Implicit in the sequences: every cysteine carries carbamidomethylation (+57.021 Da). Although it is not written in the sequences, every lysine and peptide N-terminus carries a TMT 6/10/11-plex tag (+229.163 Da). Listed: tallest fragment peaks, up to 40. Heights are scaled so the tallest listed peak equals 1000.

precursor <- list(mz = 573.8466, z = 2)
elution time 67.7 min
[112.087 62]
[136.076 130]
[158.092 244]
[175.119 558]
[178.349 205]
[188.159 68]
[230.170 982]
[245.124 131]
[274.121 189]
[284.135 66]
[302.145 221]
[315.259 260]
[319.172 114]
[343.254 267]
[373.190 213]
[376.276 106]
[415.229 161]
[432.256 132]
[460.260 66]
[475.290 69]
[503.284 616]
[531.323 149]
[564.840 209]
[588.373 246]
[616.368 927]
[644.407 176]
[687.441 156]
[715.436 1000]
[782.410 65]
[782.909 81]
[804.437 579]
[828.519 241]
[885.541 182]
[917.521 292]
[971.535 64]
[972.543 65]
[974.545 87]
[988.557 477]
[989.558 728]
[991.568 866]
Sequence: LCLVIGSR
Estimated confidence: 99%
Modifications: only the fixed ones
Theoretical neutral mass: 1145.6794 Da
Error: -0.6 ppm
Bonds covered: 7 of 7
Residues whose order the peaks leave open: none
Assigned peaks:
715.436,b(4)
230.170,cleaved tag
616.368,b(3)
503.284,b(2)
804.437,y(7)
175.119,y(1)
343.254,b(1)
315.259,a(1)
588.373,a(3)
158.092,y(1)-NH3
828.519,b(5)
302.145,y(3)-NH3
373.190,internal CLV
564.840,p-H2O++
274.121,internal CL
885.541,b(6)
644.407,y(6)
415.229,y(4)-NH3
687.441,a(4)
531.323,y(5)
432.256,y(4)
245.124,y(2)-NH3
319.172,y(3)
475.290,a(2)
112.087,Imm-R-NH3

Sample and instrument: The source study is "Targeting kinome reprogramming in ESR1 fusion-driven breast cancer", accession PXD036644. The study's record names Homo sapiens and Mus musculus. Recorded for this sample: material: patient-derived xenograft tumor; clinical group: ER-positive breast cancer; fraction: 04. Proteolysis was carried out with trypsin. Peptides were fragmented with HCD and the spectra were recorded on LTQ Orbitrap.